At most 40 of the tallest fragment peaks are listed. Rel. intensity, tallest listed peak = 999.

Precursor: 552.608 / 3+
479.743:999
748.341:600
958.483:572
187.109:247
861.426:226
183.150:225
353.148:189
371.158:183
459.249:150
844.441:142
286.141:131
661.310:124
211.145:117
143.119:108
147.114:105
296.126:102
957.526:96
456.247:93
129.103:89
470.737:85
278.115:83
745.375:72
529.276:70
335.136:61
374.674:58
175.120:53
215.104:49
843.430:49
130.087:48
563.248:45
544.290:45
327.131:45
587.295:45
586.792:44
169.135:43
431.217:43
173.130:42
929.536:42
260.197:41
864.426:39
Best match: (-18.01)-ETTGIDVPLSSDHFR
Confidence: 0.75
Also possible: something else (0.25)
Precursor neutral mass: 1654.802 Da
Assigned peaks:
175.120  y1
183.150  PL-CO internal
187.109  DV-CO internal
211.145  PL internal
215.104  DV internal
286.141  a3
296.126  b3-H2O
353.148  b4-H2O
371.158  b4
374.674  y6(2+)
431.217  y7(2+)
459.249  y3
470.737  y8-H2O(2+)
479.743  y8(2+)
529.276  y9(2+)
586.792  y10(2+)
587.295  y10(2+) M+1
661.310  y5
748.341  y6
861.426  y7
958.483  y8

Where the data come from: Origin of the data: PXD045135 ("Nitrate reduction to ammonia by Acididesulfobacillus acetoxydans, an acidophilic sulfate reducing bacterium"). Species: Acididesulfobacillus acetoxydans. Conditions of this sample: strain: DSM 29876; material: cells; medium: anoxic basal medium with glycerol and yeast extract; time: mid-exponential phase; treatment: nitrate as electron acceptor (20 mM nitrate). For digestion, trypsin was used. Instrument: Orbitrap Exploris 480, HCD.